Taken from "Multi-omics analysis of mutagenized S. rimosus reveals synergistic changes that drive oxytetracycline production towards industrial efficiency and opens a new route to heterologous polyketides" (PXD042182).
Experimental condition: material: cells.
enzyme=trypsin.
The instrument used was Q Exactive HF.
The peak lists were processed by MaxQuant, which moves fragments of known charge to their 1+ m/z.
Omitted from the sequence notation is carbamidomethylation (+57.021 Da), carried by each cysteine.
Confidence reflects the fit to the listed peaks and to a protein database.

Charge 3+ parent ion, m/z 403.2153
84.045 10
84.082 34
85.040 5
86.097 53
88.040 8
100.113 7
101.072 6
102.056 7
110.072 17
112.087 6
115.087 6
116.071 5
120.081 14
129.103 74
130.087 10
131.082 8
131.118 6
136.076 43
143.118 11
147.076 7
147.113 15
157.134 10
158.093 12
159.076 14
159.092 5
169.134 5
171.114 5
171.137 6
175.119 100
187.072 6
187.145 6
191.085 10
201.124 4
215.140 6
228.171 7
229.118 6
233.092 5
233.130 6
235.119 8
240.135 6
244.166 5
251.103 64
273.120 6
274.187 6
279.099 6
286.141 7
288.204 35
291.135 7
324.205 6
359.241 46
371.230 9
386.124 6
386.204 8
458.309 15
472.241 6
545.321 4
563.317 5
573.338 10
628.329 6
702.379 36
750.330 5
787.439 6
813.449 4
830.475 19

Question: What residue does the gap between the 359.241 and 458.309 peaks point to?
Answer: The distance between the peaks is 99.068, which fits the residue mass of valine (V), 99.068.

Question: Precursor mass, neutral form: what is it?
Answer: 1206.624 Da, calculated as (m/z − 1.00728) × 3.

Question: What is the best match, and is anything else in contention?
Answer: {"DYVKEDVAIR": "confident"}

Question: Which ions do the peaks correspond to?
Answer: 84.045: imm. E-H2O, 84.082: imm. K-NH3, 86.097: imm. L/I, 88.040: a1, 102.056: imm. E, 112.087: imm. R-NH3, 136.076: imm. Y, 143.118: internal VA-CO, 158.093: y1-NH3, 171.114: internal VA, 175.119: y1, 228.171: internal VK, 251.103: a2, 279.099: b2, 286.141: internal DVA, 288.204: y2, 359.241: y3, 458.309: y4, 472.241: internal VKED, 573.338: y5, 702.379: y6, 750.330: b6, 813.449: y7-NH3, 830.475: y7

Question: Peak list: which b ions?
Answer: b2 and b6.

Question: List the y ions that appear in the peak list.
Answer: y1, y2, y3, y4, y5, y6 and y7.

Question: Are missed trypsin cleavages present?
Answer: Cleavage was missed after K4, for a total of 1.

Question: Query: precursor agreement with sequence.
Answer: The calculated m/z comes out at 403.2154, for an error of -0.3 ppm.